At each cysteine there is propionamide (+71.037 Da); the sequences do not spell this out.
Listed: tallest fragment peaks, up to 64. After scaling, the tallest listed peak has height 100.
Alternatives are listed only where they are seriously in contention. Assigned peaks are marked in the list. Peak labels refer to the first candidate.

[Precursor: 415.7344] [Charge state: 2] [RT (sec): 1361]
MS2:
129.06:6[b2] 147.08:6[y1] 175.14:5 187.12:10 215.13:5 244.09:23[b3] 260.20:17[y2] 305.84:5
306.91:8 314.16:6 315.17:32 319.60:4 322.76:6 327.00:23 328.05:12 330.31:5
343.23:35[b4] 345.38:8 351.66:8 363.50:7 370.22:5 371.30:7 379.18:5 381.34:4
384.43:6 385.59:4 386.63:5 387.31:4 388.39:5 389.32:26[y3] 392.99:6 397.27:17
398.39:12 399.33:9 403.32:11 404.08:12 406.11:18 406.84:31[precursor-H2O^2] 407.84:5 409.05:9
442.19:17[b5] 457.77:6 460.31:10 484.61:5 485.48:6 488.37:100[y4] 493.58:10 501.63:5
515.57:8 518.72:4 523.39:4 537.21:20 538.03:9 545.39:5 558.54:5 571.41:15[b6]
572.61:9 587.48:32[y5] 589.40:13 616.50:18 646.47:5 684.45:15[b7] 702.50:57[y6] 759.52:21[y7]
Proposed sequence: AGDVVEIK
How sure: almost certain, 99%
Lower-ranked matches: none
Mods: none
Elemental formula: C36H63N9O13
Residues the ladder does not order: none

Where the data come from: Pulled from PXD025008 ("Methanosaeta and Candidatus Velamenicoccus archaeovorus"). Sample conditions: run type: fraction series; organism: Methanosaeta and Candidatus Velamenicoccus archaeovorus (enrichment culture); material: cells; medium: methanogenic medium with limonene as carbon source; extract: 10 000 S pellet (10kS cells); fraction: gel slice 10. The protease here was trypsin. Peptides were fragmented with CID and the spectra were recorded on LTQ Orbitrap Velos. Low-resolution MS/MS; allow 0.5 m/z on fragment masses.